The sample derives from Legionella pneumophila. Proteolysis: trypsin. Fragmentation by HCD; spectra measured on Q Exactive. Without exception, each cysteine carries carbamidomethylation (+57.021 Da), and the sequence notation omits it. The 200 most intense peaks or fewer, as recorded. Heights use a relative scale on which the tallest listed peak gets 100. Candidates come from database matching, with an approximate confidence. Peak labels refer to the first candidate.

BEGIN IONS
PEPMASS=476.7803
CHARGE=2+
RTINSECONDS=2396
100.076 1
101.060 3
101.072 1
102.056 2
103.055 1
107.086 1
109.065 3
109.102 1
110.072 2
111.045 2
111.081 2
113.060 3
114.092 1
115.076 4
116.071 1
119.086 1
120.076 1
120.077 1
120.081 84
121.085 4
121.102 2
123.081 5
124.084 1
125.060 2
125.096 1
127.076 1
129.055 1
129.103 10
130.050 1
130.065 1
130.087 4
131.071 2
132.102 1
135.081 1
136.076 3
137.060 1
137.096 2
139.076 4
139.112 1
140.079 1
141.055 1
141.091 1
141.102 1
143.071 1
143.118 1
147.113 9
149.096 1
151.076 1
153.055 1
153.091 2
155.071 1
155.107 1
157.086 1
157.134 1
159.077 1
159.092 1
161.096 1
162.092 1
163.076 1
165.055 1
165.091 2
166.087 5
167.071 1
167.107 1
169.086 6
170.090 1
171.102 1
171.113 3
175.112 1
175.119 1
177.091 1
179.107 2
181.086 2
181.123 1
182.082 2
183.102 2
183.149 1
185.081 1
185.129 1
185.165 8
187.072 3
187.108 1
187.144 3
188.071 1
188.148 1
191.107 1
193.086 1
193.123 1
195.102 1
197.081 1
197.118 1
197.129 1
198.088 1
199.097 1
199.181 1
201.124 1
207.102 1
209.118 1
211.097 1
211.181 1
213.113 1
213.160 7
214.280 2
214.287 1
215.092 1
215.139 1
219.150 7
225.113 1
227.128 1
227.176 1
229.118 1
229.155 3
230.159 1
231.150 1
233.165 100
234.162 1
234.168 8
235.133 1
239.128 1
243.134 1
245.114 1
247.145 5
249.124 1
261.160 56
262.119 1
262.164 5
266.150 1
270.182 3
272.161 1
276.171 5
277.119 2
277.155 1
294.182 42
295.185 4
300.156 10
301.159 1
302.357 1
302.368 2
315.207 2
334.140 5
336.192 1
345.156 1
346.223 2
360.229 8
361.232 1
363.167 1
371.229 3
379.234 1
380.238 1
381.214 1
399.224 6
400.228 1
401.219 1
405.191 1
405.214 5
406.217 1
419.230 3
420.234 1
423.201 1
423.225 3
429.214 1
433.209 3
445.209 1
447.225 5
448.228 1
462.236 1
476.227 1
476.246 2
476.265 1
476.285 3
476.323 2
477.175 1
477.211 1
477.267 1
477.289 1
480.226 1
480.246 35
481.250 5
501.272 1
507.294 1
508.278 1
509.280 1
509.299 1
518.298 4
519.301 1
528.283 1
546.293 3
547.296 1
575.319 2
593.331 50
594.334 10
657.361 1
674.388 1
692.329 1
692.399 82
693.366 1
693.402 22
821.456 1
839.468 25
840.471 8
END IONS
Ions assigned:
ion	m/z
a2	233.165
F immonium	120.081
y6	692.399
b2	261.160
y5	593.331
y2	294.182
y4	480.246
y7	839.468
y6 isotope	693.402
internal LGE	300.156
y5 isotope	594.334
y1-H2O	129.103
y1	147.113
y7 isotope	840.471
internal VL-CO	185.165
b3	360.229
a2 isotope	234.168
internal FV-CO	219.150
internal VL	213.160
internal VLGE	399.224
y3-H2O	405.214
y2-H2O	276.171
b2 isotope	262.164
internal LGEF	447.225
y4 isotope	481.250
internal GEF	334.140
internal FV	247.145
F immonium isotope	121.085
y2 isotope	295.185
y1-NH3	130.087
y3	423.225
internal GE	187.072
internal VLG	270.182
internal LG	171.113
internal EF	277.119
E immonium	102.056
y5-H2O	575.319
y4-H2O	462.236
y6-H2O	674.388
b3 isotope	361.232
internal VLGE isotope	400.228
internal LGEF isotope	448.228
internal GE-CO	159.077
internal EF-CO	249.124
y2-NH3	277.155
internal LGE isotope	301.159
y3-H2O isotope	406.217
y7-H2O	821.456
internal LG-CO	143.118
Plausible peptides:
  LFVLGEFK: 99%
Mods: none
Calculated mass: 951.5430 Da
Error: +3.2 ppm
Share of listed intensity explained: 78%
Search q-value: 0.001
Source protein: Uncharacterized protein (Q9RDY7)
Taxon: Legionella pneumophila
Neutral mass: 951.546 Da
Stretches of unproven order: none